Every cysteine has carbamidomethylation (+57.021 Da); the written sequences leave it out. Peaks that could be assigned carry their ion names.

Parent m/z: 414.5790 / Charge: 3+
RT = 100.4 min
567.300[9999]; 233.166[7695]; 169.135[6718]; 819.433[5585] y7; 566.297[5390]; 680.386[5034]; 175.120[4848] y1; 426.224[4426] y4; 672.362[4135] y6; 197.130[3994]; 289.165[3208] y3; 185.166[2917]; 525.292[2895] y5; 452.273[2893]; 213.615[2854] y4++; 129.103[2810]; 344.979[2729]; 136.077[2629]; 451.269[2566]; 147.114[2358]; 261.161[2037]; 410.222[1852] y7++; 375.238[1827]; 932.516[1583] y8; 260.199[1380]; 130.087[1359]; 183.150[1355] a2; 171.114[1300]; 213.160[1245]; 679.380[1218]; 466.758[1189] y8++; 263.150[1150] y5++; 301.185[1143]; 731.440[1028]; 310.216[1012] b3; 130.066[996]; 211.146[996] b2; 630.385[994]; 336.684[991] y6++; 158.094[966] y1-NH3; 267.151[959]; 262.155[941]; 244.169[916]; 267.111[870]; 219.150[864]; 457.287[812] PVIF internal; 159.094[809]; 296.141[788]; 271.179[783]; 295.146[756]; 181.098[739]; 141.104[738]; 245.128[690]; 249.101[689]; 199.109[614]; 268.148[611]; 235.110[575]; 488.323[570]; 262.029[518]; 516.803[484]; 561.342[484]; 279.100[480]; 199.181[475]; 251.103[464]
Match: LPVIFFVHGGR
Estimated probability: 99%
Backbone bonds with an ion: 8 of 10 | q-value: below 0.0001 | Observed mass: 1240.715 Da | Order taken from the database: L1-P2

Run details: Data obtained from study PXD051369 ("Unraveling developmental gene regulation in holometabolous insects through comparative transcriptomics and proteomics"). Taxonomy: Bombyx mori. The sample: material: whole animal; time: egg, freshly laid (white); stage: egg. Digestion was done with trypsin. Data were collected with HCD fragmentation on Orbitrap Exploris 480.